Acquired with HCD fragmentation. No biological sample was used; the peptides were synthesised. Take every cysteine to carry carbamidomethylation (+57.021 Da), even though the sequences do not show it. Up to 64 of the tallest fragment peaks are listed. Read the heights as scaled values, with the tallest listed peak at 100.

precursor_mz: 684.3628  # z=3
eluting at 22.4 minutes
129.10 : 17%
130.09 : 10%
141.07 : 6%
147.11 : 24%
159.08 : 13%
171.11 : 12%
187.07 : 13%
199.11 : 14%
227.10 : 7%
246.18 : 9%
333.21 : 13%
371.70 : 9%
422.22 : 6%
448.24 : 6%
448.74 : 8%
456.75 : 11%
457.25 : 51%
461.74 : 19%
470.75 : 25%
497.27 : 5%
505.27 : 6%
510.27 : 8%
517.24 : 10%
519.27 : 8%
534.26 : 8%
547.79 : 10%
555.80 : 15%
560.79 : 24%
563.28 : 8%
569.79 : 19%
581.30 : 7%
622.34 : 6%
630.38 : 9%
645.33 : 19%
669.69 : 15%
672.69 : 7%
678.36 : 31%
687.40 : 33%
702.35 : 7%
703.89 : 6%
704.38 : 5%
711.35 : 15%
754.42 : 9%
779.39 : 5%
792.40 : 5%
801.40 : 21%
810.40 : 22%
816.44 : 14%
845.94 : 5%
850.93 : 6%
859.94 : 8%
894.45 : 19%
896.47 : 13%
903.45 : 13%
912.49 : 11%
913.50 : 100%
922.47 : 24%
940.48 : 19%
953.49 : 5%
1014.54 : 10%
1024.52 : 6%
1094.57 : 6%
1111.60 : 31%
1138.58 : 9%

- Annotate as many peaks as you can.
  y1 = 147.11, y2 = 246.18, y3 = 333.21, y6 = 630.38, y7 = 687.40, y8 = 816.44, y9 = 913.50, y9²⁺ = 457.25, y10 = 1014.54, y11 = 1111.60, y14²⁺ = 703.89, y18³⁺ = 622.34, b2 = 187.07, b5 = 517.24, b6 = 645.33, b7²⁺ = 371.70, b9 = 940.48, b9²⁺ = 470.75, b10²⁺ = 519.27, b11 = 1138.58, b11²⁺ = 569.79, b14²⁺ = 711.35, b16²⁺ = 810.40, b17²⁺ = 859.94, b18²⁺ = 903.45, y1-H2O = 129.10, y1-NH3 = 130.09, y9-NH3 = 896.47, y9-H2O²⁺ = 448.24, y9-NH3²⁺ = 448.74, y11-NH3 = 1094.57, y11-NH3²⁺ = 547.79, b9-H2O = 922.47, b9-H2O²⁺ = 461.74, b10-H2O²⁺ = 510.27, b11-H2O²⁺ = 560.79, b14-H2O²⁺ = 702.35, b16-H2O²⁺ = 801.40, b17-H2O²⁺ = 850.93, b18-H2O²⁺ = 894.45, a2 = 159.08, a9 = 912.49, precursor-H2O³⁺ = 678.36, internal PT-CO = 171.11, internal PT = 199.11, internal PE = 227.10, internal PEGPTV = 581.30

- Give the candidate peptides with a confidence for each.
  GESSRKPPTPTPEGPTVSVK
Probability correct: 99%